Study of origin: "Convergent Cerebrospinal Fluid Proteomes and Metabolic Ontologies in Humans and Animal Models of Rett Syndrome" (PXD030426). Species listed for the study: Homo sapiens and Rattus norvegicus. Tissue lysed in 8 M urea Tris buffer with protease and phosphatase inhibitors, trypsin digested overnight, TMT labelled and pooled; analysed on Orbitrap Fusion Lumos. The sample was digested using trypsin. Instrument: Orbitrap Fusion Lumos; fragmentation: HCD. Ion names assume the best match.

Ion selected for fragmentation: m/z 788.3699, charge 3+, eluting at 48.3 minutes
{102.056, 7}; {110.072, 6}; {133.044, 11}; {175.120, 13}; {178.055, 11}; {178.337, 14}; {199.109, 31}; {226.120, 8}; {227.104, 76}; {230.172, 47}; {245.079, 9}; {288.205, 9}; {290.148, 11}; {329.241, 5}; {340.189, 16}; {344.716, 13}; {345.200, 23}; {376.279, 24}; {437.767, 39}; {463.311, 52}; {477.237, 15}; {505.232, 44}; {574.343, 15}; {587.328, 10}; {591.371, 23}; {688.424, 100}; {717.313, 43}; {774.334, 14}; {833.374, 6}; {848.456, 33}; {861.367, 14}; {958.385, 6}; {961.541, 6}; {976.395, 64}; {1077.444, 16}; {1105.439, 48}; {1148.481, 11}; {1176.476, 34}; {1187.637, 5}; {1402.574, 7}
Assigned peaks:
ion	m/z
y_1+ +K[TMT6plex]	376.279
y_2+ +S	463.311
y_3+ +Q	591.371
y_4+ +P	688.424
y_4++	344.716
y_5+ +C[Carbamidomethyl]	848.456
y_6+ +I	961.541
y_8+ +PE	1187.637
b_1+ +[TMT6plex]-D	345.200
b_2+ +C[Carbamidomethyl]	505.232
b_4+ +PD	717.313
b_5+ +G	774.334
b_6+ +S	861.367
b_7+ +D	976.395
b_8+ +E	1105.439
b_9+ +A	1176.476
b_11+ +PE	1402.574
y_3-NH3+	574.343
b_7-H2O+	958.385
a_2+	477.237
a_6+	833.374
a_8+	1077.444
a_9+	1148.481
int PE-CO	199.109
int PQ	226.120
int PE	227.104
int DE	245.079
int PEI	340.189
immonium E	102.056
immonium C(cam)	133.044
tag ion	230.172
Peptide: [TMT6plex]-DC[Carbamidomethyl]PDGSDEAPEIC[Carbamidomethyl]PQSK[TMT6plex]
Match confidence: secure, 99%
Modifications: a TMT 6/10/11-plex tag on the N-terminus, carbamidomethylation on C2, carbamidomethylation on C13 and a TMT 6/10/11-plex tag on K17 | Chemical formula: C91[13C]8H157N23[15N]2O37S2 | Precursor error: +2.4 ppm | Intensity explained: 87% | Neutral mass: 2362.088 Da | Order taken from the database: P3-D4, P10-E11